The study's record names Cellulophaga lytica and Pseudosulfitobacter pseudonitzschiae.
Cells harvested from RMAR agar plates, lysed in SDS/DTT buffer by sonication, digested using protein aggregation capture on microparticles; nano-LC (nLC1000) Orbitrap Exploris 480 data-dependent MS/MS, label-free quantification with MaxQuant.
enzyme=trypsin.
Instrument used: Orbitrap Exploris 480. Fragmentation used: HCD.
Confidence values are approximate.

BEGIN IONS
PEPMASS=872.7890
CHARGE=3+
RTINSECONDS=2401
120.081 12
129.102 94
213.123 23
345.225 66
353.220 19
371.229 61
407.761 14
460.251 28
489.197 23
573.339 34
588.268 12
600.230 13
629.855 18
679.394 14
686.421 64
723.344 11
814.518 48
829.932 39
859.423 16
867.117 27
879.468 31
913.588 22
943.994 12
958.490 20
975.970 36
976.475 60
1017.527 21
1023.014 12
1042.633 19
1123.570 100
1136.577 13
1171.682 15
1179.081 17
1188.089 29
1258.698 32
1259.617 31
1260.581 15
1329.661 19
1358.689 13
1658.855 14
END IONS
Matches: {"KIEPDFEVGEDVSEEVKLIDLGR": "99%"}
Elemental formula: C115H186N28O41; Calculated mass: 2615.3330 Da; Mass error: +4.6 ppm; Matched intensity: 73%; Backbone bonds with an ion: 16 of 22; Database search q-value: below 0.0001; Precursor neutral mass: 2615.345 Da; Residues whose order the peaks leave open: K1-I2, P4-D5, G9-D11, L21-R23
Peak labels: 345.225 is y3 +LGR, 460.251 is y4 +D, 573.339 is y5 +I, 686.421 is y6 +L, 814.518 is y7 +K, 407.761 is y7²⁺, 913.588 is y8 +V, 1042.633 is y9 +E, 1171.682 is y10 +E, 1258.698 is y11 +S, 629.855 is y11²⁺, 679.394 is y12²⁺ +V, 1658.855 is y15 +GED, 829.932 is y15²⁺, 879.468 is y16²⁺ +V, 943.994 is y17²⁺ +E, 1017.527 is y18²⁺ +F, 1123.570 is y20²⁺ +PD, 1188.089 is y21²⁺ +E, 371.229 is b3 +KIE, 859.423 is b7, 958.490 is b8 +V, 723.344 is b13²⁺, 1136.577 is b20²⁺, 1179.081 is y21-H2O²⁺, 353.220 is b3-H2O, 867.117 is p-NH3³⁺, 489.197 is internal-EPDF, 588.268 is internal-PDFEV, 120.081 is Imm-F